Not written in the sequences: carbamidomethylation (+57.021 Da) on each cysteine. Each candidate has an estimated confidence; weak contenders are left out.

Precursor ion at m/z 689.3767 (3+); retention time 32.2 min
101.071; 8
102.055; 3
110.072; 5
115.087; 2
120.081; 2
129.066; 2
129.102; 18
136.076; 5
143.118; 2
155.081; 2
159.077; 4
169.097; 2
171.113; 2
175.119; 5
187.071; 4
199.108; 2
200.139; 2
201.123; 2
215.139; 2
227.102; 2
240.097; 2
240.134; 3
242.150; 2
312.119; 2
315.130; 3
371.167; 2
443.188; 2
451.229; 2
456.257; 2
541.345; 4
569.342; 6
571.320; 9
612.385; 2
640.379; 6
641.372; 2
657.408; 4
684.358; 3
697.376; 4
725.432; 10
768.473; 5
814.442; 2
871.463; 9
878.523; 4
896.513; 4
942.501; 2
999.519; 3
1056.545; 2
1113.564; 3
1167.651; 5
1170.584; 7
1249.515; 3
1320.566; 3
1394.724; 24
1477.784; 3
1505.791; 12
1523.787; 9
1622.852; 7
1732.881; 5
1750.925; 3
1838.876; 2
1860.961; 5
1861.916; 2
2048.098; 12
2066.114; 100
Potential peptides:
* RGEIIAKQGGGGAGGSVPGIER [99%]
Molecular formula: C86H148N30O29 | Calculated monoisotopic mass: 2065.1028 Da | Matched intensity: 49% | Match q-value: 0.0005 | Species: Mus musculus | Measured neutral mass: 2065.108 Da
Marked peaks:
101.071; 8 Imm-Q
102.055; 3 Imm-E
110.072; 5 ?
115.087; 2 ?
120.081; 2 ?
129.066; 2 ?
129.102; 18 ?
136.076; 5 ?
143.118; 2 ?
155.081; 2 ?
159.077; 4 ?
169.097; 2 ?
171.113; 2 ?
175.119; 5 y1
187.071; 4 ?
199.108; 2 ?
200.139; 2 ?
201.123; 2 ?
215.139; 2 ?
227.102; 2 ?
240.097; 2 ?
240.134; 3 ?
242.150; 2 ?
312.119; 2 ?
315.130; 3 ?
371.167; 2 ?
443.188; 2 ?
451.229; 2 ?
456.257; 2 b4
541.345; 4 a5
569.342; 6 b5
571.320; 9 y5
612.385; 2 a6
640.379; 6 b6
641.372; 2 ?
657.408; 4 ?
684.358; 3 ?
697.376; 4 ?
725.432; 10 ?
768.473; 5 b7
814.442; 2 y8
871.463; 9 y9
878.523; 4 b8-H2O
896.513; 4 ?
942.501; 2 y10
999.519; 3 y11
1056.545; 2 y12
1113.564; 3 y13
1167.651; 5 ?
1170.584; 7 y14
1249.515; 3 ?
1320.566; 3 ?
1394.724; 24 ?
1477.784; 3 b17-H2O
1505.791; 12 ?
1523.787; 9 ?
1622.852; 7 ?
1732.881; 5 ?
1750.925; 3 ?
1838.876; 2 ?
1860.961; 5 ?
1861.916; 2 ?
2048.098; 12 ?
2066.114; 100 precursor

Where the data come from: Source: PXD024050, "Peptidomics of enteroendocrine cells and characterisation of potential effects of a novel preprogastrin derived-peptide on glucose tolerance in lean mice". Derived from Mus musculus. The analysis was done without digesting the sample with a protease. Instrument for these spectra: Q Exactive.